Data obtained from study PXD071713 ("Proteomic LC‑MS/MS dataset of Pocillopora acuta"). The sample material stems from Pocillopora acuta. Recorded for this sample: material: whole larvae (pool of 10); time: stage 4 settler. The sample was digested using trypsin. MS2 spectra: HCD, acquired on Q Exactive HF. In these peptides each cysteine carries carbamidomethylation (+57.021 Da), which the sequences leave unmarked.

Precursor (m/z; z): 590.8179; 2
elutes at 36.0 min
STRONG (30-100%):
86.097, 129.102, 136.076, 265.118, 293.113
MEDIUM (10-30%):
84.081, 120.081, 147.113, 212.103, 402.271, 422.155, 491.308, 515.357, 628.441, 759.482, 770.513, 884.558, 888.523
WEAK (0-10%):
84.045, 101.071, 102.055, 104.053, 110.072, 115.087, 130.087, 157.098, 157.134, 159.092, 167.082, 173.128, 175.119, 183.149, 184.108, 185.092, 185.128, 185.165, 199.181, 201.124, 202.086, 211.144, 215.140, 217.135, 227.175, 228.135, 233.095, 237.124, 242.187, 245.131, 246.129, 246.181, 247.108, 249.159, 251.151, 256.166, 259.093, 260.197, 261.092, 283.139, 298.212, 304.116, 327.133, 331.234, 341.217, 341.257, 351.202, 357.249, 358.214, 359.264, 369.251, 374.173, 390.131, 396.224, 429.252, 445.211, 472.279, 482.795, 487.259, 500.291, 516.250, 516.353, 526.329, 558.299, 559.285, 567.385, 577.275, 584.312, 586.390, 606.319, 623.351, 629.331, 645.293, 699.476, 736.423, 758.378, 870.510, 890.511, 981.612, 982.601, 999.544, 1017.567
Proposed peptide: YEEMIIAAIK
Match confidence: 99%
PTMs: none
Molecular formula: C54H89N11O16S
Bonds covered: 9 of 9
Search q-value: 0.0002
Order not fixed by the main ion series: none
Labelled peaks: [(136.08, "imm. Y"), (265.12, "a2"), (86.10, "imm. L/I"), (129.10, "y1-H2O"), (293.11, "b2"), (147.11, "y1"), (888.52, "y8"), (515.36, "y5"), (402.27, "y4"), (84.08, "imm. K-NH3"), (759.48, "y7"), (628.44, "y6"), (422.16, "b3"), (130.09, "y1-NH3"), (1017.57, "y9"), (331.23, "y3"), (374.17, "int EMI"), (260.20, "y2"), (102.06, "imm. E"), (256.17, "int IAA"), (369.25, "int IIAA"), (199.18, "int II-CO"), (261.09, "int EM"), (84.05, "imm. E-H2O"), (242.19, "y2-H2O"), (217.14, "int MI-CO"), (870.51, "y8-H2O"), (227.18, "int II"), (245.13, "int MI"), (259.09, "int EE"), (487.26, "int EMII"), (390.13, "int EEM"), (298.21, "int IIA"), (185.13, "int IA"), (104.05, "imm. M"), (157.13, "int IA-CO"), (358.21, "int MII"), (429.25, "int MIIA"), (233.10, "int EM-CO")]
Another precursor seems to contribute: LSPNALNIIVK, charge 2, m/z 591.37; its peaks: b2 201.12, y2 246.18, y3 359.26, y5 586.39, y6 699.48, y7 770.51, y8 884.56, y9 981.61